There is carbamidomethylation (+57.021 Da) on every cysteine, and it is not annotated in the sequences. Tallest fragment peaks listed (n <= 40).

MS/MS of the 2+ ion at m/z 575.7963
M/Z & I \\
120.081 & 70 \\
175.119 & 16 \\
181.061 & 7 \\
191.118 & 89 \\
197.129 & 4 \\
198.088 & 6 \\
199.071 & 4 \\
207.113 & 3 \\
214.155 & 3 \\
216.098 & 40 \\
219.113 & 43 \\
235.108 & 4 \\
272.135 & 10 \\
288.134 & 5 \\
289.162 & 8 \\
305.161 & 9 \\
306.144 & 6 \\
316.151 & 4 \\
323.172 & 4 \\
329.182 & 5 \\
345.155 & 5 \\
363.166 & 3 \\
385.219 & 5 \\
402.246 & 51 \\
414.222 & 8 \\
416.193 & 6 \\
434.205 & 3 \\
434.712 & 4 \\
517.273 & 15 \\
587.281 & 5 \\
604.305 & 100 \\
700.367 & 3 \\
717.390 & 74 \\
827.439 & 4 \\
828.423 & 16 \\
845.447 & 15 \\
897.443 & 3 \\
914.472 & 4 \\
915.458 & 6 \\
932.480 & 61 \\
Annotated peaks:
175.119,y1
289.162,y2
402.246,y3
517.273,y4
604.305,y5
717.390,y6
845.447,y7
932.480,y8
219.113,b2
306.144,b3
434.205,b4
272.135,y2-NH3
385.219,y3-NH3
587.281,y5-NH3
700.367,y6-NH3
827.439,y7-H2O
828.423,y7-NH3
414.222,y7-H2O++
914.472,y8-H2O
915.458,y8-NH3
288.134,b3-H2O
416.193,b4-H2O
191.118,a2
198.088,int SQ-H2O
207.113,int FS-CO
216.098,int SQ
235.108,int FS
316.151,int ISD
329.182,int SQI
345.155,int FSQ-H2O
363.166,int FSQ
120.081,immonium F
First choice: AFSQISDLNR
How sure: 99%
Formula: C49H79N15O17; Monoisotopic mass: 1149.5778 Da; Precursor mass error: +0.2 ppm; Intensity explained: 95%; Neutral mass: 1149.578 Da; Order not fixed by the main ion series: A1-F2

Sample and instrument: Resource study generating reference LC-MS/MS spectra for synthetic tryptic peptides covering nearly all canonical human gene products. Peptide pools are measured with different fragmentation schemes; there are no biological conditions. Sample conditions: run type: standard. The peptide ions were fragmented by HCD. The sample consists of synthetic peptides.